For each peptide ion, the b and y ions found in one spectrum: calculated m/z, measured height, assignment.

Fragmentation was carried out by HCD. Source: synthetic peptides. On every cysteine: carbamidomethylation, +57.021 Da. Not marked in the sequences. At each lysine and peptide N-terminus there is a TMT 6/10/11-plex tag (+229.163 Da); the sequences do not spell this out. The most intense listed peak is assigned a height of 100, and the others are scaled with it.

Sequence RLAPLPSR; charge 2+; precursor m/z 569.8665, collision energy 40
175.119 100 y1
262.151 3 y2
334.226 20 b4^2+
359.204 22 y3
386.271 32 b1
390.768 20 b5^2+
439.295 9 b6^2+
472.288 3 y4
499.355 6 b2
569.341 45 y5
640.378 22 y6
667.445 7 b4
753.462 42 y7
780.529 29 b5
877.582 2 b6

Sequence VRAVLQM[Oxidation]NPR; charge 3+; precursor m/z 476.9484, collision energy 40
136.589 1 y2^2+
175.119 84 y1
243.174 51 b2^2+
272.172 60 y2
278.692 17 b3^2+
328.226 27 b4^2+
329.239 20 b1
384.768 46 b5^2+
386.215 34 y3
448.798 100 b6^2+
485.340 3 b2
522.315 7 b7^2+
533.250 6 y4
655.445 13 b4
661.309 7 y5
768.529 17 b5
774.393 4 y6
896.588 19 b6

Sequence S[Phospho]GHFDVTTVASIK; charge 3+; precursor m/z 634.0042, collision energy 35
296.128 11 b3^2+
369.662 6 b4^2+
376.276 46 y1
397.169 2 b1
427.176 100 b5^2+
476.710 36 b6^2+
489.360 19 y2
527.234 7 b7^2+
576.392 53 y3
577.758 5 b8^2+
591.249 10 b3
647.429 59 y4
738.317 3 b4
746.497 14 y5
847.545 9 y6
853.344 6 b5
948.593 5 y7
952.413 3 b6

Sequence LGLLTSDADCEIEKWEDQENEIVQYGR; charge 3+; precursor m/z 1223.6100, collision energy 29
175.119 21 y1
232.140 14 y2
343.254 34 b1
395.204 12 y3
400.276 12 b2
513.360 35 b3
523.262 35 y4
622.331 12 y5
626.444 26 b4
727.492 17 b5
735.415 23 y6
929.551 60 b7
978.500 15 y8
1002.540 48 b14^2+
1012.008 31 y14^2+
1076.529 16 y15^2+
1095.579 24 b15^2+
1115.615 60 b9
1133.071 25 y16^2+
1160.101 30 b16^2+
1235.601 100 y10
1277.608 57 y18^2+
1346.165 20 b19^2+
1350.628 24 y11
1370.640 67 y20^2+
1404.688 15 b11
1522.193 29 y23^2+
1524.250 20 b22^2+
1573.784 26 b23^2+
1578.735 16 y24^2+
1663.788 21 y26^2+
1665.750 12 y13

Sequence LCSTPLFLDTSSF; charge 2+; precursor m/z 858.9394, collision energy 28
166.086 10 y1
253.118 19 y2
340.150 9 y3
343.254 3 b1
441.198 7 y4
503.285 4 b2
556.225 6 y5
590.317 6 b3
669.309 6 y6
691.365 79 b4
816.377 4 y7
901.501 100 b6
1026.514 5 y9
1048.570 77 b7
1161.654 40 b8
1276.681 26 b9
1377.729 10 b10
1464.761 3 b11

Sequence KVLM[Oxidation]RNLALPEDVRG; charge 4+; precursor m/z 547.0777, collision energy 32
294.218 2 b1^2+
331.209 100 y3
336.669 11 y6^2+
343.752 2 b2^2+
446.236 2 y4
467.632 7 b8^3+
505.327 9 b9^3+
575.278 2 y5
619.034 27 b12^3+
672.331 11 y6
700.944 5 b8^2+
757.486 5 b9^2+

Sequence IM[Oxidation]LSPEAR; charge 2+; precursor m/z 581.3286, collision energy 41
175.119 50 y1
246.156 100 y2
343.254 28 b1
472.251 20 y4
490.290 9 b2
559.283 9 y5
603.374 5 b3
672.367 15 y6
690.406 10 b4
916.501 5 b6

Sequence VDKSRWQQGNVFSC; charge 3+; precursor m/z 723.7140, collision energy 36
179.048 68 y1
266.081 59 y2
329.239 3 b1
413.149 7 y3
444.266 11 b2
522.832 3 b5^2+
615.872 2 b6^2+
679.901 5 b7^2+
743.930 5 b8^2+
772.441 7 b9^2+
829.462 100 b10^2+
863.438 2 y12^2+
878.997 38 b11^2+
920.952 1 y13^2+
952.531 17 b12^2+
996.047 4 b13^2+

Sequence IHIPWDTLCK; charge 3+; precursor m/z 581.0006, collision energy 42
240.660 4 b2^2+
268.657 2 y2^2+
297.202 3 b3^2+
343.254 41 b1
345.729 3 b4^2+
376.276 27 y1
480.313 100 b2
496.282 3 b6^2+
536.306 45 y2
593.397 34 b3
649.390 14 y3
750.438 13 y4
865.465 13 y5
1051.544 3 y6

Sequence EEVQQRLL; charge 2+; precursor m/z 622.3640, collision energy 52
132.102 4 y1
245.186 5 y2
359.213 39 b1
401.287 4 y3
488.255 100 b2
529.346 3 y4
587.324 30 b3
657.404 2 y5
715.382 12 b4
756.473 2 y6
843.441 3 b5
885.515 2 y7

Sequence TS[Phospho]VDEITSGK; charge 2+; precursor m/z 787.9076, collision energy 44
331.218 100 b1
376.276 86 y1
433.297 68 y2
520.329 78 y3
621.377 82 y4
734.461 24 y5
863.504 23 y6
978.531 9 y7
1077.599 6 y8